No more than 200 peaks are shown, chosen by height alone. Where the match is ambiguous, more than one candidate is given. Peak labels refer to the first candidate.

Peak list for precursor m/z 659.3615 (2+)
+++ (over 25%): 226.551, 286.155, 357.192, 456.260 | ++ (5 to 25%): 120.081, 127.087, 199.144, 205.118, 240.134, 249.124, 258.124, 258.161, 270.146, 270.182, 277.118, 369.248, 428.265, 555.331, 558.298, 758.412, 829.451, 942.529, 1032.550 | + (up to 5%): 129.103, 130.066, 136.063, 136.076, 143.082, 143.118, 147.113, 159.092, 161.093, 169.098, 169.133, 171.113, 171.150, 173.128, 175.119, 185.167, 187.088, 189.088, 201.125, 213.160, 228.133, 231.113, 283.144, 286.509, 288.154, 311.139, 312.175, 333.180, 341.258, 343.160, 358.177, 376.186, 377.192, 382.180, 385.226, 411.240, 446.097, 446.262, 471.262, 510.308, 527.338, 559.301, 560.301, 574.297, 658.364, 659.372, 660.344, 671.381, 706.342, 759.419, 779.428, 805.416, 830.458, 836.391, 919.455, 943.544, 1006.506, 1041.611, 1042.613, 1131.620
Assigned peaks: 120.081 [Imm-F], 175.119 [y1], 249.124 [a2], 277.118 [b2], 358.177 [b3-H2O], 376.186 [b3], 471.262 [b4-H2O], 558.298 [y5], 559.301 [y5 M+1], 560.301 [y5 M+2], 671.381 [y6], 758.412 [y7], 759.419 [y7 M+1], 829.451 [y8], 830.458 [y8 M+1], 942.529 [y9], 1041.611 [y10], 1042.613 [y10 M+1]
Potential peptides:
  EFVIASIPASQR 99%
Modifications: none; Elemental formula: C59H96N16O18; Monoisotopic mass: 1316.7089 Da; Matched intensity: 16%; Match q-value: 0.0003; Precursor neutral mass: 1316.708 Da; Order not fixed by the main ion series: E1-F2, P8-Q11

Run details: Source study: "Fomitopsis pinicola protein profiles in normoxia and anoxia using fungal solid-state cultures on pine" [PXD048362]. In terms of species, the sample is from Fomitopsis pinicola. The digestion used trypsin. Spectra from Orbitrap Exploris 480.